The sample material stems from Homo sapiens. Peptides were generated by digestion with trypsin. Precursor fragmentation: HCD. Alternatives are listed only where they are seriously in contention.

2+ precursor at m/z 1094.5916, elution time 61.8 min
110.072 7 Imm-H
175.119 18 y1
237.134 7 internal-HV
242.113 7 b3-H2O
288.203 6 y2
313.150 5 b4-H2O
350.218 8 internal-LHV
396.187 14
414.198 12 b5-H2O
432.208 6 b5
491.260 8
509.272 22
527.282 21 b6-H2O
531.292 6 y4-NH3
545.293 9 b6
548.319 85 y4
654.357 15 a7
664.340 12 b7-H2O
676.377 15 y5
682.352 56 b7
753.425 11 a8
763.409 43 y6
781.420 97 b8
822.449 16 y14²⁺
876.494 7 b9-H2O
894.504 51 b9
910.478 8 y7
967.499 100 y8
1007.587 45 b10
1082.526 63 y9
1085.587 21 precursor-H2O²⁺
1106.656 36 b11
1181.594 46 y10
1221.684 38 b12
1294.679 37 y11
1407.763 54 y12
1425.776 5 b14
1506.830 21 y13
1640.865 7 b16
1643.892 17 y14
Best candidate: SATATLHVLLVDGFSQPYLR
Probability: 99%
Also possible: -
Elemental formula: C100H158N26O29
Calculated monoisotopic mass: 2187.1688 Da
Precursor mass error: -0.1 ppm
Matched intensity: 96%
Protein match: Protocadherin beta-7 (PCDHB7, Q9Y5E2)
Location: 653-672
Protein's organism: Homo sapiens
Stretches of unproven order: S1-T5, P17-Y18